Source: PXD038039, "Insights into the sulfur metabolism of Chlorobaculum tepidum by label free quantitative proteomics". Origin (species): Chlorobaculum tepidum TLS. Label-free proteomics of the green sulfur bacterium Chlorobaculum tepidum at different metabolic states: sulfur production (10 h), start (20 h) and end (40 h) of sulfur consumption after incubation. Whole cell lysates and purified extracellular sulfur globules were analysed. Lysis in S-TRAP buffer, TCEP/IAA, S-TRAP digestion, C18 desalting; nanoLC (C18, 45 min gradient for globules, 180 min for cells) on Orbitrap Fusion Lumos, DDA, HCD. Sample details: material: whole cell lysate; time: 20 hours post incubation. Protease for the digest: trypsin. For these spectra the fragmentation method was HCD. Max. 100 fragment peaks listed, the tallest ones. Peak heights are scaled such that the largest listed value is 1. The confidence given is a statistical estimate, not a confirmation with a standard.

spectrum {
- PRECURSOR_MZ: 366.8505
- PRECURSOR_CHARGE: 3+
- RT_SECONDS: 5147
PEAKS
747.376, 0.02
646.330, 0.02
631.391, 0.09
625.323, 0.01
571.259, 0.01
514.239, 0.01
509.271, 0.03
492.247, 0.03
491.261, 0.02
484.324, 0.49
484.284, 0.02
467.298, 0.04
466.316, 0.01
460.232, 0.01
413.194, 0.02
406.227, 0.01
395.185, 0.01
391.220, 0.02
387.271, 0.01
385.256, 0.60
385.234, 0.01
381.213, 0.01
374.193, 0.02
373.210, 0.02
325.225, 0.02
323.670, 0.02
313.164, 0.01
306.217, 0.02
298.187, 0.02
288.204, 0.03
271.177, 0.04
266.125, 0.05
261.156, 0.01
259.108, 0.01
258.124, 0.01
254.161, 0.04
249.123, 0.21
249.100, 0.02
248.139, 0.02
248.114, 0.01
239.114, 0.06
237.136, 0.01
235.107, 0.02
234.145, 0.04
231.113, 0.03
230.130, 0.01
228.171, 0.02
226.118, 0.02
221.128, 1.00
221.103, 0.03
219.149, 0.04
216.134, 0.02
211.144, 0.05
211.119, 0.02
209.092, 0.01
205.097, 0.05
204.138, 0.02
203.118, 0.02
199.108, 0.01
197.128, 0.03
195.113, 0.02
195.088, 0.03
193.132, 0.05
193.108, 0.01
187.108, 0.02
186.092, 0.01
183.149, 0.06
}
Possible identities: {"FGFTHQFSK": "strong"}
PTMs: none
Calculated monoisotopic mass: 1097.5294 Da
Mass error: +0.2 ppm
Backbone bonds with an ion: 6 of 8
Protein match: Toluene transport protein, putative (CT2230, Q8KAD3)
Location: 253-261
Organism: Chlorobaculum tepidum
Residues whose order the peaks leave open: F1-G2, S8-K9
Matched peaks: {"234.145": "y2 +SK", "381.213": "y3 +F", "509.271": "y4 +Q", "646.330": "y5 +H", "323.670": "y5²⁺", "747.376": "y6 +T", "374.193": "y6²⁺", "205.097": "b2 +FG", "216.134": "y2-H2O", "491.261": "y4-H2O", "492.247": "y4-NH3"}